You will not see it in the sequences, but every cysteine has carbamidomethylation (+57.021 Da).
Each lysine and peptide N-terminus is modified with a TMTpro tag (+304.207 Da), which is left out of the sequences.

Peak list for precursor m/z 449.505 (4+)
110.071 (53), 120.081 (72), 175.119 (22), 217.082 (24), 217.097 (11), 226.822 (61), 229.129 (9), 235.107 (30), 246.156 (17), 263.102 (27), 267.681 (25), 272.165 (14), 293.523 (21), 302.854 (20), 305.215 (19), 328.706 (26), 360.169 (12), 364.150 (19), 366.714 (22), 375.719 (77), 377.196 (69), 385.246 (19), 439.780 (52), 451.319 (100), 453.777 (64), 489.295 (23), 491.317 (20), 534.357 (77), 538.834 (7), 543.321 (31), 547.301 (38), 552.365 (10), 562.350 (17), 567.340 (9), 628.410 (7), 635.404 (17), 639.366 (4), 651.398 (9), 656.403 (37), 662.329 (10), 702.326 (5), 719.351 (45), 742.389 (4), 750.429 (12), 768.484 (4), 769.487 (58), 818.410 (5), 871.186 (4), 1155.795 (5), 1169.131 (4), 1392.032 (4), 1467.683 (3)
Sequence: THLLHAVGN(+0.98)GIMAR
Match probability: 99%
Modified residues: deamidation on N9
Theoretical neutral mass: 1793.9895 Da
Bonds covered: 11 of 13
Matched peaks: 110.07 is imm(H), 175.12 is y1, 229.13 is y2-NH3, 246.16 is y2, 272.17 is b2++, 302.85 is b5+++, 305.22 is whole tag, 328.71 is b3++, 360.17 is y3-NH3, 377.20 is y3, 385.25 is b4++, 453.78 is b5++, 489.30 is b6++, 538.83 is b7++, 543.32 is b2, 547.30 is y5, 567.34 is b8++, 628.41 is a3, 656.40 is b3, 662.33 is y6, 702.33 is y7-NH3, 719.35 is y7, 769.49 is b4, 818.41 is y8

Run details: Cleavage enzyme: trypsin. The experiment used Orbitrap Fusion Lumos as its mass spectrometer.